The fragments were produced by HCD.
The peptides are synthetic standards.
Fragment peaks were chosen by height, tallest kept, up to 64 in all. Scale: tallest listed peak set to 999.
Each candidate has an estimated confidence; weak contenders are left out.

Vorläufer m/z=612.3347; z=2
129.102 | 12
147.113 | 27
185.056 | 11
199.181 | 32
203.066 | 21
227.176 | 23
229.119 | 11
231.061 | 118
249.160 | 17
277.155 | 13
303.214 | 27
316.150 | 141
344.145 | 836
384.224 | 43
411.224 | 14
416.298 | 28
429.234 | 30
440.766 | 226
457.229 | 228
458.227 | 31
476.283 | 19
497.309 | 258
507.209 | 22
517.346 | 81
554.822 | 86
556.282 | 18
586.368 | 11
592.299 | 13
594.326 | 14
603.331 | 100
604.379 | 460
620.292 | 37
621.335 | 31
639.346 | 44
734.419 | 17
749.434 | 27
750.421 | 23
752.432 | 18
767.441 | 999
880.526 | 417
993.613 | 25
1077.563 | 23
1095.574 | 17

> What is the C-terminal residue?
Lysine, written K.

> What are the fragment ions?
mz,ion
767.441,y6
344.145,b3
604.379,y5
880.526,y7
497.309,y8^2
457.229,b4
440.766,y7^2
316.150,a3
231.061,b2
603.331,p-H2O^2
554.822,y9^2
517.346,y4
384.224,y6^2
620.292,b5
199.181,internal II-CO
429.234,a4
416.298,y3
147.113,y1
303.214,y2
749.434,y6-H2O
993.613,y8
750.421,y6-NH3
1077.563,b9
227.176,internal II
203.066,a2
249.160,internal IY-CO
592.299,a5
277.155,internal IY
129.102,y1-H2O
229.119,internal DI
586.368,y5-H2O

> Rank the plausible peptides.
DDIIYSTLRK
Chance of being right: 99%

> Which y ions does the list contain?
y1, y2, y3, y4, y5, y6, y7, y8 and y9.

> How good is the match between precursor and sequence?
Expected m/z 612.3352; deviation -0.7 ppm.

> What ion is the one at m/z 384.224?
m/z: 384.224 | Ion: y6^2 | Description: the last 6 residues (YSTLRK), charge 2+

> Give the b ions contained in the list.
b2, b3, b4, b5 and b9.